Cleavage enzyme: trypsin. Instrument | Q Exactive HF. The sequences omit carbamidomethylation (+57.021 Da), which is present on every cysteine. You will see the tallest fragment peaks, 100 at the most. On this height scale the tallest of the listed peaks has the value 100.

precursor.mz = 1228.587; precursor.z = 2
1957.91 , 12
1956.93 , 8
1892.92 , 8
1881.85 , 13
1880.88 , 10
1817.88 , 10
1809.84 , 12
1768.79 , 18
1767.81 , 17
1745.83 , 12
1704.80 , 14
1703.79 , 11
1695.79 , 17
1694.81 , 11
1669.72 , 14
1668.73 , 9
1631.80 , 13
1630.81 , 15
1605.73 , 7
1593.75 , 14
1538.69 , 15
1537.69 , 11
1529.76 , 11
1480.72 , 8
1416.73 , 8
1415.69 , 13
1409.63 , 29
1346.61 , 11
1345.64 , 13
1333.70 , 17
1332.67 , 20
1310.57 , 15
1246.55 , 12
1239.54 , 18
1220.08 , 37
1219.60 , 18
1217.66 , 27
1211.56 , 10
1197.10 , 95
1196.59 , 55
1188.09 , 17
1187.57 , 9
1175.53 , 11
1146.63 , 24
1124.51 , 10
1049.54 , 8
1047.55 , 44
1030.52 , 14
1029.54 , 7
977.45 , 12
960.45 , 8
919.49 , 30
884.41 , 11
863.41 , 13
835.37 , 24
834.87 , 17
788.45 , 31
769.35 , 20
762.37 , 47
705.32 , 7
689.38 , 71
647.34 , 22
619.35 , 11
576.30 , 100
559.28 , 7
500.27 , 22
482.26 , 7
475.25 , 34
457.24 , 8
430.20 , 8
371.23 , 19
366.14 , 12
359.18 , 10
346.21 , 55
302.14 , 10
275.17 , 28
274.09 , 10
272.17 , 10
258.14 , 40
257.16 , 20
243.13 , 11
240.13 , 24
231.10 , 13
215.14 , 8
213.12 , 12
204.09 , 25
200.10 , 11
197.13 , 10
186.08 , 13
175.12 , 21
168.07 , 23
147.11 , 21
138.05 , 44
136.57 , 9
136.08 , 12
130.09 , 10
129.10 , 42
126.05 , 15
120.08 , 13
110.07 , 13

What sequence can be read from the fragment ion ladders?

Precursor neutral mass is 2455.159 Da (m/z 1228.587, charge state 2+).

y-ion ladder, read starting at the C-terminus, from H2O plus a proton (19.018):
y1 147.11: +128.09 = K
y2 275.17: +128.06 = Q
y3 346.21: +71.04 = A
y4 475.25: +129.04 = E
y5 576.30: +101.05 = T
y6 689.38: +113.08 = L/I
y7 788.45: +99.07 = V
y8 919.49: +131.04 = M
y9 1047.55: +128.06 = Q
y10 1146.63: +99.08 = V
y11 1217.66: +71.03 = A
y12 1332.67: +115.01 = D
y14 1593.75: +261.08 = possibly C(+57.02) + T, or M(+15.99) + N (order not shown)
y15 1694.81: +101.06 = T
y16 1809.84: +115.03 = D
Last y ion to MH+: 646.33 = a gap, left open

Starting from a proton (1.007), the b series reads from the N-terminus:
b2 258.14: +257.13 = possibly A + W, or E + K, or R + T (order not shown)
b3 371.23: +113.09 = L/I
b4 500.27: +129.04 = E
b5 647.34: +147.07 = F
b6 762.37: +115.03 = D
b7 863.41: +101.04 = T
b8 977.45: +114.04 = N
b 1310.57: +333.12 = possibly M(+15.99) + W (order not shown)
b 1409.63: +99.06 = V
b 1537.69: +128.06 = Q
b 1668.73: +131.04 = M
b 1767.81: +99.08 = V
b 1880.88: +113.07 = L/I

b 977.45 plus y 1332.67 differs from the neutral mass plus two protons by 147.05 = M(+15.99)

So far the sequence reads {257.13}LEFDTNM(ox)DAVQMVLTEAQK, with masses in place of the unread parts. Mass does not tell L from I, so L stands for either.

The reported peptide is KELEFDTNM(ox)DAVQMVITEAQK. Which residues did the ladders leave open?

KE accounts for the 257.13 gap (calc. 257.138).
The peptide's calculated mass is 2455.161 Da.

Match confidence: 0.99
Annotated peaks: 120.08 F immonium | 129.10 y1-H2O | 130.09 y1-NH3 | 147.11 y1 | 197.13 int IT-H2O | 200.10 int AQ | 215.14 int IT | 240.13 b2-H2O | 243.13 int EL | 257.16 y2-H2O | 258.14 b2 | 275.17 y2 | 302.14 int TEA | 346.21 y3 | 359.18 int VQM | 371.23 b3 | 457.24 y4-H2O | 475.25 y4 | 482.26 b4-H2O | 500.27 b4 | 559.28 y5-NH3 | 576.30 y5 | 619.35 a5 | 647.34 b5 | 689.38 y6 | 705.32 b12 2+ | 762.37 b6 | 769.35 b13 2+ | 788.45 y7 | 834.87 b14 2+ | 835.37 b14 2+ isotope | 863.41 b7 | 884.41 b15 2+ | 919.49 y8 | 977.45 b8 | 1029.54 y9-H2O | 1030.52 y9-NH3 | 1047.55 y9 | 1124.51 b9 | 1146.63 y10 | 1175.53 b10-CH4SO | 1196.59 parent-CH4SO 2+ | 1197.10 parent-CH4SO 2+ isotope | 1217.66 y11 | 1219.60 parent-H2O 2+ | 1220.08 parent-NH3 2+ | 1239.54 b10 | 1246.55 b11-CH4SO | 1310.57 b11 | 1332.67 y12 | 1345.64 b12-CH4SO | 1409.63 b12 | 1529.76 y14-CH4SO | 1537.69 b13 | 1538.69 b13 isotope | 1593.75 y14 | 1630.81 y15-CH4SO | 1668.73 b14 | 1669.72 b14 isotope | 1694.81 y15 | 1703.79 b15-CH4SO | 1704.80 b15-CH4SO isotope | 1767.81 b15 | 1809.84 y16 | 1880.88 b16 | 1956.93 y17